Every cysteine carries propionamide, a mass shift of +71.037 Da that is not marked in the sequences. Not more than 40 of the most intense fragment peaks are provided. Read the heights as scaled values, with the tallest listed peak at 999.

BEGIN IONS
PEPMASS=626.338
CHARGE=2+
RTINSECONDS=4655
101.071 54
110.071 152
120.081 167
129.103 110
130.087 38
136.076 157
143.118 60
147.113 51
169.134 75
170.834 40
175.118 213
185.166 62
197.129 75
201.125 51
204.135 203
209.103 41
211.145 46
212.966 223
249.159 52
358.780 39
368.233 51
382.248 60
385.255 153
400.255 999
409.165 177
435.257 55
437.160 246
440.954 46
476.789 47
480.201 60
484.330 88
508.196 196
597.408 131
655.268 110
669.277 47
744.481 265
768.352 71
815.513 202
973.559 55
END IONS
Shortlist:
1. [Gln->pyro-Glu]-QGMHAFIVPIR (firm)
Modified residues: cyclisation to pyroglutamate on the N-terminus | Elemental formula: C58H90N16O13S | Backbone bonds with an ion: 7 of 10 | Organism: Bos taurus | Precursor neutral mass: 1250.661 Da
Assigned peaks: {"175.118": "y1", "385.255": "y3", "597.408": "y5", "744.481": "y6", "815.513": "y7", "476.789": "y8²⁺", "437.160": "b4", "508.196": "b5", "655.268": "b6", "768.352": "b7", "368.233": "y3-NH3", "409.165": "a4", "480.201": "a5", "169.134": "internal VP-CO", "197.129": "internal VP", "209.103": "internal HA", "211.145": "internal PI", "101.071": "imm. Q", "110.071": "imm. H", "120.081": "imm. F"}

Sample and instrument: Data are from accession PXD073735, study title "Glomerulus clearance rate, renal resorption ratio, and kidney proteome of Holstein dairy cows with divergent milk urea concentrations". Taxonomy: Bos taurus. Recorded for this sample: strain: German Holstein; material: kidney cortex and medulla; medium: total mixed ration, 15% crude protein. The protein sample was treated with trypsin for digestion. Data were collected on Q Exactive HF.